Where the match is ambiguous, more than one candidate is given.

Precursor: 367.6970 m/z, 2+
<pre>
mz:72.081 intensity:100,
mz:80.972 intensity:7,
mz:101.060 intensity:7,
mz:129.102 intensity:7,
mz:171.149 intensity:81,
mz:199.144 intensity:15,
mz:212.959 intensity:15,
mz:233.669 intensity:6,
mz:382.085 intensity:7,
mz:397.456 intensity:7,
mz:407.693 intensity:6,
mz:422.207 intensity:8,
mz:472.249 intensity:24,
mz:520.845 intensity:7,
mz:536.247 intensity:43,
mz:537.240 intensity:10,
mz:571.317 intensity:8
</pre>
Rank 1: VVNAM[Oxidation]GK
Posterior probability: 0.90
Mods: oxidation on M5; Molecular formula: C30H55N9O10S; Monoisotopic mass: 733.3793 Da; Precursor error: +0.3 ppm; Intensity explained: 80%; Backbone bonds with an ion: 2 of 6; From protein: LIM and senescent cell antigen-like-containing domain protein 1 (LIMS1, F6QGZ0); Protein positions: 328-334; Organism: Bos taurus; Observed mass: 733.379 Da; Residues whose order the peaks leave open: A4-K7
Labelled peaks: 72.081 V immonium | 129.102 y1-H2O | 171.149 a2 | 199.144 b2 | 422.207 y4 | 472.249 y5-CH4SO | 536.247 y5 | 571.317 y6-CH4SO

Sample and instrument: The sample under study is from Bos taurus. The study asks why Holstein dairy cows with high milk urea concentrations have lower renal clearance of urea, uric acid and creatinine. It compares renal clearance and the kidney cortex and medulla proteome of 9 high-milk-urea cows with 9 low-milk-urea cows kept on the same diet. The sample: strain: German Holstein; material: kidney cortex and medulla; medium: total mixed ration, 15% crude protein. enzyme=trypsin. Which instrument? Q Exactive HF.